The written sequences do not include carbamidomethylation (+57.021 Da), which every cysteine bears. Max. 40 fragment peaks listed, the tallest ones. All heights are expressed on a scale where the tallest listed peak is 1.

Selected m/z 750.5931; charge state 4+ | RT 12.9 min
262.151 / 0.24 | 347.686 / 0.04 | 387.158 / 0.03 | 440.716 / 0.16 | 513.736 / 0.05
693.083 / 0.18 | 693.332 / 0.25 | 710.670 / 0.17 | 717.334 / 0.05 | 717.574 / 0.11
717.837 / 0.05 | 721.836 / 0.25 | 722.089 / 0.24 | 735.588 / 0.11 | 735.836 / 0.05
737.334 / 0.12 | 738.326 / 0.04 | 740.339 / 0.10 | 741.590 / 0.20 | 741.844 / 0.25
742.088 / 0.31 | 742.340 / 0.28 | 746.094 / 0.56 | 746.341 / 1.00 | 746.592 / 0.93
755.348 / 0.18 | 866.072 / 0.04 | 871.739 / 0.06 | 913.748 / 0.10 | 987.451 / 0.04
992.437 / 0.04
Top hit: DDRPRDDRPAAEGEQPQGEGEFRESR (prob. 0.90)
Modifications: none; Formula: C120H187N43O48; Monoisotopic mass: 2998.3514 Da; Mass error: -2.7 ppm; Intensity explained: 75%; Bonds covered: 9 of 25; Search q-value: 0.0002; From protein: DUF4167 domain-containing protein (CCNA_00920, A0A0H3C6N5); Residues: 230-255; Precursor neutral mass: 2998.343 Da; Residues whose order the peaks leave open: P4-D6, P9-E19, G20-E21, F22-E24, S25-R26
Fragment annotation: 746.341 [p-NH3++++], 746.592 [p-NH3++++ 13C], 746.094 [p-H2O++++], 721.836 [y25++++], 693.332 [y24++++ 13C], 722.089 [y25++++ 13C], 262.151 [y2], 755.348 [b6], 693.083 [y24++++], 710.670 [y19+++], 440.716 [y7++], 737.334 [b6-H2O], 871.739 [y23+++], 717.837 [b13-H2O++ 13C], 717.334 [b13-H2O++], 513.736 [b8++], 738.326 [b6-NH3], 987.451 [y18++], 347.686 [y5++], 992.437 [y8-NH3], 387.158 [b3]

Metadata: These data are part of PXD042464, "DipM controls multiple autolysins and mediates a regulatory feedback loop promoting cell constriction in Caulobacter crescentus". The sample was prepared from Caulobacter vibrioides. Recorded for this sample: strain: NA1000 derivative; material: cells; extract: anti-FLAG co-immunoprecipitation after formaldehyde crosslinking. Digestion of the proteins employed trypsin. Spectra from Q Exactive Plus, fragmentation method HCD.